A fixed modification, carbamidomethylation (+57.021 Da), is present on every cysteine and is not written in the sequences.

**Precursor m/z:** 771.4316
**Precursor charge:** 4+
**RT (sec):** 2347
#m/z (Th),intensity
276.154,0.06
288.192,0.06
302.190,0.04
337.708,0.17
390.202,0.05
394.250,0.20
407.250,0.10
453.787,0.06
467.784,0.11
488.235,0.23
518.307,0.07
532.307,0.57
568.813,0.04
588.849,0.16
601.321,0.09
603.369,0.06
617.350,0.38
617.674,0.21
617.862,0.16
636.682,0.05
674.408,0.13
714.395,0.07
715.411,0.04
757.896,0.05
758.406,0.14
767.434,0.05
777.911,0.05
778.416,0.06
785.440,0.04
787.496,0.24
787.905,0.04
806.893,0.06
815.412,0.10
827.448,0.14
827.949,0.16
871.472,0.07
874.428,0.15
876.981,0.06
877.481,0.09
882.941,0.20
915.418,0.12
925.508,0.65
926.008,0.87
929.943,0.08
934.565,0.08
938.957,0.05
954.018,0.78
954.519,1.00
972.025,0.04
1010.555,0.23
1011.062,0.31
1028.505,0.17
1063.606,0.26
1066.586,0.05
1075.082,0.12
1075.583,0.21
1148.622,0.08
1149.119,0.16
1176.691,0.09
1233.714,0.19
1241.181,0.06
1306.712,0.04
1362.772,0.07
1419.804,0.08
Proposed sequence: RLHPVALFELGPVVQRPTESAAILPDEK
Confidence: near certain, 99%
Elemental formula: C140H228N38O40 | Monoisotopic mass: 3081.6975 Da | Precursor mass error: -0.1 ppm | Share of listed intensity explained: 75% | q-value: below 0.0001 | Protein's organism: Ferrimicrobium acidiphilum | Neutral mass: 3081.697 Da
Peak annotations:
276.15  y2+
302.19  b5++
337.71  b6++
390.20  internal-LFE
394.25  b7++
407.25  b3+
467.78  b8++
488.24  y4+
532.31  b9++
588.85  b10++
601.32  y5+
603.37  b5+
674.41  b6+
714.40  y6+
767.43  y7-H2O+
777.91  y14++
778.42  y14++ M+1
785.44  y7+
787.50  b7+
827.45  y15++
827.95  y15++ M+1
876.98  y16++
877.48  y16++ M+1
925.51  y17++
926.01  y17++ M+1
934.57  b8+
954.02  y18++
954.52  y18++ M+1
1010.56  y19++
1011.06  y19++ M+1
1063.61  b9+
1075.08  y20++
1075.58  y20++ M+1
1148.62  y21++
1149.12  y21++ M+1
1176.69  b10+
1233.71  b11+

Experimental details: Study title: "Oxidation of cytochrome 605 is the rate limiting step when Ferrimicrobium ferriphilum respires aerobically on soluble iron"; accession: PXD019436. The sample was obtained from Ferrimicrobium acidiphilum DSM 19497. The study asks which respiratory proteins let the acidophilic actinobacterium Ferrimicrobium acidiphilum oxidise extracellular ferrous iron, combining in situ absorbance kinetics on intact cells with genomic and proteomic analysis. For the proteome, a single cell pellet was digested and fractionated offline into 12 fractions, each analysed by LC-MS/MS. Experimental condition: strain: DSM 19497; material: cells. Proteolysis was carried out with trypsin. Acquisition: HCD on Orbitrap Fusion.